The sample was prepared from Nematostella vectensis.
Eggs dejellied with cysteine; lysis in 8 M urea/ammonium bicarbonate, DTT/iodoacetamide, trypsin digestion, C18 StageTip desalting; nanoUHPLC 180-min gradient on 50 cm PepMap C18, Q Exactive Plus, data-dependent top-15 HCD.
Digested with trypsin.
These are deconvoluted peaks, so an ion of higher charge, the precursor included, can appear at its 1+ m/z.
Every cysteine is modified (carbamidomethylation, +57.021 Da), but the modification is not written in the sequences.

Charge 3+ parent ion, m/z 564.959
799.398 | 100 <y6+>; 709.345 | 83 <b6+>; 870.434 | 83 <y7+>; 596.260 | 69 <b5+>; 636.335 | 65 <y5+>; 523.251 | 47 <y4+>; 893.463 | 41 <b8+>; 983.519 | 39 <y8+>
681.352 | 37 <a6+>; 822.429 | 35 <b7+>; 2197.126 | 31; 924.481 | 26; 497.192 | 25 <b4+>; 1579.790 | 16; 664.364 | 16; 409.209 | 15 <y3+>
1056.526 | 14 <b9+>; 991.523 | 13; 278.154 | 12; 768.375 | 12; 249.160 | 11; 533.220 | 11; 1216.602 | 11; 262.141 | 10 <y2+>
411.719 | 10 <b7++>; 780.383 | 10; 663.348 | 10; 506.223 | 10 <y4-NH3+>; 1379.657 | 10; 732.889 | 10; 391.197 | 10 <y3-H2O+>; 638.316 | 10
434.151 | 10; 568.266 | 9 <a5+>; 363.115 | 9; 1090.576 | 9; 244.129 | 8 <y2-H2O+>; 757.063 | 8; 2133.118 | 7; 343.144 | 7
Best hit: ACQHVILAYLNFDK as its M+1 isotope
Assignment confidence: fairly high
Calculated mass: 1690.8501 Da
Explained intensity: 73%
Bonds covered: 9 of 13
Neutral mass: 1691.855 Da (M+1 peak)
Order not shown by the fragments: A1-H4, D13-K14